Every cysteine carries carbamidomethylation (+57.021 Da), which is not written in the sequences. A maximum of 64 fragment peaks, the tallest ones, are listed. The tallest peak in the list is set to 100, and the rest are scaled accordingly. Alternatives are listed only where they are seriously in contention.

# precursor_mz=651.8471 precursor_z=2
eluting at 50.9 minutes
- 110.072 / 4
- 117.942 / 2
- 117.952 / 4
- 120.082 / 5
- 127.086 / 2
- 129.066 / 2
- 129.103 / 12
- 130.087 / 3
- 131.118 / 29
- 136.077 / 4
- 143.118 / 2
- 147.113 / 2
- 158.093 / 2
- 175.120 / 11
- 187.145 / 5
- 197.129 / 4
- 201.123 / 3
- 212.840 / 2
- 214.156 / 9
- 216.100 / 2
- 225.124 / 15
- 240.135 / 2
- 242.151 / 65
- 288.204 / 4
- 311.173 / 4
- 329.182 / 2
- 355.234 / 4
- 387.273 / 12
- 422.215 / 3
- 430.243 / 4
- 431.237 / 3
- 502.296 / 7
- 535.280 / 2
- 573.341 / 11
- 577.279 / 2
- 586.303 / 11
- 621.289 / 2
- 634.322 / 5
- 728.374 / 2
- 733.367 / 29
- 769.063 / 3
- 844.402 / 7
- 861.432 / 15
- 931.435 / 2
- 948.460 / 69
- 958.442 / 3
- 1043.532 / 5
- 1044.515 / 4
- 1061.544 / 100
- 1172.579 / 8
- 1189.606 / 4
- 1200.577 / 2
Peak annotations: y1 +R = 175.120, y2 +I = 288.204, y3 +V = 387.273, y4 +D = 502.296, y5 +A = 573.341, y6 +C = 733.367, y7 +Q = 861.432, y8 +S = 948.460, y9 +L = 1061.544, y10 +Q = 1189.606, b2 +IQ = 242.151, b3 +L = 355.234, y1-NH3 = 158.093, y7-NH3 = 844.402, y7-H2O++ = 422.215, y8-NH3 = 931.435, y9-H2O = 1043.532, y9-NH3 = 1044.515, y10-NH3 = 1172.579, y10-H2O++ = 586.303, b2-NH3 = 225.124, a2 = 214.156, internal LS = 201.123, internal SQ = 216.100, internal QLS-H2O = 311.173, internal QLS = 329.182
Rank 1: IQLSQCADVIR
Est. probability: 0.99
Alternative assignments: none
Chemical formula: C54H95N17O18S | Monoisotopic mass: 1301.6762 Da | Precursor error: +2.7 ppm | Share of listed intensity explained: 79% | Cleavages seen: 10 of 10 | Source protein: Calglandulin (LOC110074831, A0A6J0T4W3) | Protein positions: 88-98 | Taxon: Pogona vitticeps | Measured neutral mass: 1301.680 Da | Residues whose order the peaks leave open: none

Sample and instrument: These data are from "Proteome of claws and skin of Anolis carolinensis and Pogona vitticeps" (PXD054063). Species listed for the study: Anolis carolinensis and Pogona vitticeps. Conditions of this sample: material: back skin. Cleavage enzyme: trypsin. Acquisition details: instrument Orbitrap Exploris 480, fragmentation HCD.